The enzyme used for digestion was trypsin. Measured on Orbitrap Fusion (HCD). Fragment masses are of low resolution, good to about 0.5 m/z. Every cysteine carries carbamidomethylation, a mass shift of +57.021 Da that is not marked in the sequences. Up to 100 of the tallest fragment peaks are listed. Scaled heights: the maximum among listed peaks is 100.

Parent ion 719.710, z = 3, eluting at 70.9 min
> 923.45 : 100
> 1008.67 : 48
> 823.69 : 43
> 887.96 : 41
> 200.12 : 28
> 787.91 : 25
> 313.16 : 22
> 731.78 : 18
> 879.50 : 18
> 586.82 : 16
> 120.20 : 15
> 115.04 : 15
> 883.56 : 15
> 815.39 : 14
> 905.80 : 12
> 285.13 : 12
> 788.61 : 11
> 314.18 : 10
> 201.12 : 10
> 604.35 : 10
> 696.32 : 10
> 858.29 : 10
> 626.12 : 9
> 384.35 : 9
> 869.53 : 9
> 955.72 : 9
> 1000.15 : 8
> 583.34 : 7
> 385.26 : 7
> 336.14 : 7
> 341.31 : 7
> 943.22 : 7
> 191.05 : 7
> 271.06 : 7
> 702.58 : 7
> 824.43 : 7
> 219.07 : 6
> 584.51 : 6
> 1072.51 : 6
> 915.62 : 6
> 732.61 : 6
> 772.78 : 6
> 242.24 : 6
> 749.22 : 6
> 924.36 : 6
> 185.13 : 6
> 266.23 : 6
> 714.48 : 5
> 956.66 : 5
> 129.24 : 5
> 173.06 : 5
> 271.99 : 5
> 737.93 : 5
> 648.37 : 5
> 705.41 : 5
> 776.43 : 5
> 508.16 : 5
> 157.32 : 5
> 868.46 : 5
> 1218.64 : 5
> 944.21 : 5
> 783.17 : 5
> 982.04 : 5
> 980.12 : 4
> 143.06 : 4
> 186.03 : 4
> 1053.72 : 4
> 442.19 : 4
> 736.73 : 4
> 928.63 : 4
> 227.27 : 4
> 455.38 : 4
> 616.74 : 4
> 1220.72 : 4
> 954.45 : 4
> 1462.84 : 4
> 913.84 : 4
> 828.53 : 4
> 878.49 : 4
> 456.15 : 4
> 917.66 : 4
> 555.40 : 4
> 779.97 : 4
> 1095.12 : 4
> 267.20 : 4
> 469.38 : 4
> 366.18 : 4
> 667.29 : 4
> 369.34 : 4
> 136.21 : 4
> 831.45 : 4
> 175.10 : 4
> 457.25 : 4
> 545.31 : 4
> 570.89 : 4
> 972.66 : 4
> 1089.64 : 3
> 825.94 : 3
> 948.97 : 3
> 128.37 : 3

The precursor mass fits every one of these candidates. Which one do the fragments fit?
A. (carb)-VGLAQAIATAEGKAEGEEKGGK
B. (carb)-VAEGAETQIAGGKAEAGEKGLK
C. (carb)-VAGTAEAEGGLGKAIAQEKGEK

Final answer: A, (carb)-VGLAQAIATAEGKAEGEEKGGK.

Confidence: 0.85
Matched peaks: y19^2+ at 923.45, y17^2+ at 823.69, b2 at 200.12, y16^2+ at 787.91, b3 at 313.16, y15^2+ at 731.78, a1 at 115.04, y8-H2O at 815.39, a3 at 285.13, b7 at 696.32, b4 or b8^2+ at 384.35, b6 at 583.34, b9 at 868.46, y12 at 1218.64, b1 at 143.06, b4-H2O at 366.18, y11^2+ at 545.31, y11 at 1089.64, b19^2+ at 948.97